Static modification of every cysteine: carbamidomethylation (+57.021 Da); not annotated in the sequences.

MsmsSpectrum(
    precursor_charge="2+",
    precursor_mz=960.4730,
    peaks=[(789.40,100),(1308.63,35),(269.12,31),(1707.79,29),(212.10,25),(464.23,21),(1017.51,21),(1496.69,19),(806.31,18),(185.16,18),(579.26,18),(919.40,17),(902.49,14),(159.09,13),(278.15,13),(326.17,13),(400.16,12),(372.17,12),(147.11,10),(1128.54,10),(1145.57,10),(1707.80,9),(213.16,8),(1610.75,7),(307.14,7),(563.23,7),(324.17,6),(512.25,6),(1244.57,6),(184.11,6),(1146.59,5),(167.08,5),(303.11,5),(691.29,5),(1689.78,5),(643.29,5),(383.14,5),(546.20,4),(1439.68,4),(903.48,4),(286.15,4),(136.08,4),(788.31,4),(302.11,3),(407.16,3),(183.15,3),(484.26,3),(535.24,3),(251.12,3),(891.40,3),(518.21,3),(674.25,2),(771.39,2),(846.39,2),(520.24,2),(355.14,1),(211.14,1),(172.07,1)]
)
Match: VLPNGMYQDIPIDWMK
Reliability: very high
Other possibilities: none
Modifications: none
Calculated mass: 1918.9321 Da
From protein: DNA-directed RNA polymerase subunit Rpo6 (rpoK, A0A060HNC6)
Residues: 122-137
Organism: Nitrososphaera viennensis
Precursor neutral mass: 1918.931 Da
Fragment assignments:
  136.08 imm. Y
  147.11 y(1)
  159.09 imm. W
  172.07 internal NG
  183.15 internal LP-28
  184.11 internal PN-28
  185.16 a(2)
  211.14 internal LP
  212.10 internal PN
  213.16 b(2)
  269.12 internal PNG
  278.15 y(2)
  302.11 internal DW
  303.11 internal NGM
  326.17 internal DIP
  400.16 internal PNGM
  407.16 internal YQD
  464.23 y(3)
  512.25 internal PIDW
  520.24 internal YQDI
  563.23 internal PNGMY
  579.26 y(4)
  643.29 internal PIDWM
  691.29 internal PNGMYQ
  771.39 y(6)-18
  789.40 y(6)
  1017.51 y(8)
  1128.54 y(9)-17
  1145.57 y(9)
  1308.63 y(10)
  1439.68 y(11)
  1496.69 y(12)
  1610.75 y(13)
  1689.78 y(14)-18
  1707.79 y(14)

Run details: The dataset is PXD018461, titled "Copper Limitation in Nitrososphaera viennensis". The sample was obtained from Nitrososphaera viennensis EN76. Experimental condition: strain: EN76; material: cells; treatment: copper limitation (TETA chelator); time: 13 days; extract: TRIzol protein extract. Proteolysis: trypsin. Instrument used: Q Exactive Plus. Processing: isotope clusters collapsed and converted to charge 1; other peaks left as measured.